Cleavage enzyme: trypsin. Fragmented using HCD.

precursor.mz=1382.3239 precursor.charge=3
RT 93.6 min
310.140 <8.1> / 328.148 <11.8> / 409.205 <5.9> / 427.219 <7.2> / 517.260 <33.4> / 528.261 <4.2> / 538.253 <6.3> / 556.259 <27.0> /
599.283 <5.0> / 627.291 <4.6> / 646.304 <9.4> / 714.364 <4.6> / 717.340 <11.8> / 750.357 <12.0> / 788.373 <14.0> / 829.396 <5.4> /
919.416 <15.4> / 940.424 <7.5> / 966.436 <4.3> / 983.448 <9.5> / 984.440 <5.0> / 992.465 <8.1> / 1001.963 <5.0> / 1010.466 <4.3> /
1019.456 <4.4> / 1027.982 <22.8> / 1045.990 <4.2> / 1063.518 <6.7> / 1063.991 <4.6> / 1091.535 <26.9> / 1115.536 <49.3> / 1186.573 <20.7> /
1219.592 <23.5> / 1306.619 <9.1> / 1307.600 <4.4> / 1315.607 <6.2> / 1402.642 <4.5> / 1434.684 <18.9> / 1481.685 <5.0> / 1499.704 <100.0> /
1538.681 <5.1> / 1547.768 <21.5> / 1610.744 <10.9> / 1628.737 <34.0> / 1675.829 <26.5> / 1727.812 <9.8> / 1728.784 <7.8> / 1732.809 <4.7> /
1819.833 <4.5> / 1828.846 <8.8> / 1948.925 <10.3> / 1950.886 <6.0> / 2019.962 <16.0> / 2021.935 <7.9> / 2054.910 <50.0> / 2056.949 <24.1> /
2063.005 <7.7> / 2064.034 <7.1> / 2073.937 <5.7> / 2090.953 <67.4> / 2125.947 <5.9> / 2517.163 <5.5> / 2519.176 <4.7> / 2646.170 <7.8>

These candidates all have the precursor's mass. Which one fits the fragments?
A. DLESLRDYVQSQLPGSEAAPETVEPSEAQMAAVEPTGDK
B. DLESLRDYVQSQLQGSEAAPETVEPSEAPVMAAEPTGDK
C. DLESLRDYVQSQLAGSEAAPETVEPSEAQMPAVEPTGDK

B; DLESLRDYVQSQLQGSEAAPETVEPSEAPVMAAEPTGDK. Matched ions (b and y): 10 for A, 28 for B and 10 for C.

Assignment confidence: firm
Marked peaks:
int. PET-18	310.140
int. PET	328.148
int. PETV	427.219
y5	517.260
int. PETVE	556.259
int. PVMAAE	599.283
y6	646.304
y7	717.340
y15(2+)	750.357
y8	788.373
b7	829.396
y9	919.416
b17-17(2+)	966.436
b8	992.465
b18-17(2+)	1001.963
b18(2+)	1010.466
y20-17(2+)	1019.456
y20(2+)	1027.982
b19(2+)	1045.990
b9	1091.535
y11	1115.536
y12	1186.573
b10	1219.592
b11	1306.619
y13	1315.607
y14	1402.642
b12	1434.684
y15-18	1481.685
y15	1499.704
b13	1547.768
y16-18	1610.744
y16	1628.737
b14	1675.829
y17	1727.812
y18	1828.846
b17	1948.925
b18	2019.962
b19-17	2073.937
b23	2517.163